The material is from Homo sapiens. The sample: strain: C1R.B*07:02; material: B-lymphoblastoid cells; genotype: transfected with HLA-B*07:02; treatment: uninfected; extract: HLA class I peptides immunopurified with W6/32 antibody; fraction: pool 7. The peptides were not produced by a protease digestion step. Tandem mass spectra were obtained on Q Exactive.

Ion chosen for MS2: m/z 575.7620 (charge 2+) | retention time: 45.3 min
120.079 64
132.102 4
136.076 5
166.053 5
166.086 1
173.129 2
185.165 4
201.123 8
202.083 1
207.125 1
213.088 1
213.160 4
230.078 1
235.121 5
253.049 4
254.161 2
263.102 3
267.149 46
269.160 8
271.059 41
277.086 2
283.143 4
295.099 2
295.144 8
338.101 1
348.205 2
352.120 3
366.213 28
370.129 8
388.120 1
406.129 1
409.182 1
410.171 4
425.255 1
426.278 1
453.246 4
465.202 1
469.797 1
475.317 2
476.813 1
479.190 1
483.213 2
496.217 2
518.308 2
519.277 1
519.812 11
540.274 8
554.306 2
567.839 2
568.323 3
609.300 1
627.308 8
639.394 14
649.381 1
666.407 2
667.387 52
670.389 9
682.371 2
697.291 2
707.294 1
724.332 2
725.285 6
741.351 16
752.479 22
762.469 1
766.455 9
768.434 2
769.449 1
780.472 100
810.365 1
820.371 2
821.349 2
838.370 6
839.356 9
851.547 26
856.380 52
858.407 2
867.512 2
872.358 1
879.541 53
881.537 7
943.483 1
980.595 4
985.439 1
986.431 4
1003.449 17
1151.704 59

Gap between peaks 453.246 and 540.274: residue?
Observed difference: 87.028. Matching residue: serine (S). Residue mass: 87.032.

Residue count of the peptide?
The peptide has 10 residues.

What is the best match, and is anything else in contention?
FFDNSSSPHL (confidence 99%)

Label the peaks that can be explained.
[(120.079, "imm. F"), (132.102, "y1"), (267.149, "a2"), (269.160, "y2"), (295.144, "b2"), (348.205, "y3-H2O"), (366.213, "y3"), (409.182, "internal SSPH"), (410.171, "b3"), (453.246, "y4"), (540.274, "y5"), (609.300, "y6-H2O"), (627.308, "y6"), (724.332, "y7-NH3"), (741.351, "y7"), (838.370, "y8-H2O"), (839.356, "y8-NH3"), (856.380, "y8"), (985.439, "y9-H2O"), (1003.449, "y9")]

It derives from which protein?
Centromere protein F (CENPF, P49454), residues 270 to 279.

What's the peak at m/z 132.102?
The ion y1 accounts for m/z 132.102: the last residue (L), charge 1+.

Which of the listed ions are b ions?
b2 and b3.

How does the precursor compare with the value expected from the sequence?
The deviation from the calculated m/z of 575.7618 is +0.3 ppm.